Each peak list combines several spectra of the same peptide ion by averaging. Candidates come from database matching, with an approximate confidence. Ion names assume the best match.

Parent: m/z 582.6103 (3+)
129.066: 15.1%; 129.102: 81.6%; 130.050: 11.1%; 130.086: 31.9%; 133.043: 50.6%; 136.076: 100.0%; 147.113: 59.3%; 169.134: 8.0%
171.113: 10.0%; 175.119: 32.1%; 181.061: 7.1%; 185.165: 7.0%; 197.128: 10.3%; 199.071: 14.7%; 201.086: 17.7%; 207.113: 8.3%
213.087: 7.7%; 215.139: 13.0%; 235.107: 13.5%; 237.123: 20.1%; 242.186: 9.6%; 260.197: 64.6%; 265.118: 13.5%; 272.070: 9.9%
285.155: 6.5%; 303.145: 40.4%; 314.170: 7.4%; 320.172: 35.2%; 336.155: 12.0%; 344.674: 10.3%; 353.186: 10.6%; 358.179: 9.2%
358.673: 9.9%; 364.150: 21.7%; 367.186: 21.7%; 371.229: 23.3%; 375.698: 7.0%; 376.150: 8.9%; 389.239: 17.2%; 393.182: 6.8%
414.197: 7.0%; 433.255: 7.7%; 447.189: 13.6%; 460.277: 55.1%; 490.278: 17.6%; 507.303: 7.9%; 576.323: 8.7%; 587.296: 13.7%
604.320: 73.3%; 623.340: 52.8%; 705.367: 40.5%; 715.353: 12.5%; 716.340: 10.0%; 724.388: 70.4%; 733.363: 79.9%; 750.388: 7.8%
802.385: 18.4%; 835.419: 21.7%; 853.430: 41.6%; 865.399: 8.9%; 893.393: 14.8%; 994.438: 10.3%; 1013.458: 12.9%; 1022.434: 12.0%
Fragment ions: 129.102 [y1-H2O], 130.086 [y1-NH3], 133.043 [imm C(cam)], 136.076 [imm Y], 147.113 [y1], 171.113 [LG internal], 201.086 [AE internal], 207.113 [YA-CO internal], 235.107 [YA internal], 237.123 [TY-CO internal], 242.186 [y2-H2O], 260.197 [y2], 265.118 [TY internal], 285.155 [LGN internal], 303.145 [b2-NH3], 314.170 [AEL internal], 320.172 [b2], 336.155 [TYA internal], 358.179 [b6-H2O^2], 358.673 [b6-NH3^2], 364.150 [YAE internal], 367.186 [b6^2], 371.229 [y3-H2O], 389.239 [y3], 414.197 [LGNE internal], 433.255 [b3], 460.277 [y4], 490.278 [b4], 576.323 [a5], 587.296 [b5-NH3], 604.320 [b5], 623.340 [y5], 705.367 [a6], 715.353 [b6-H2O], 716.340 [b6-NH3], 724.388 [y6], 733.363 [b6], 835.419 [y7-H2O], 853.430 [y7], 865.399 [a7], 893.393 [b7], 994.438 [a8], 1013.458 [y8], 1022.434 [b8]
Call: YRLGNEC(cam)ETYAELK (firm, 99%)
Mods: carbamidomethylation on C7 | Monoisotopic mass: 1744.8090 Da | Matched intensity: 85% | Backbone bonds with an ion: 12 of 13 | Order not shown by the fragments: Y1-R2

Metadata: Taxonomy: Escherichia coli. Fragmentation | HCD.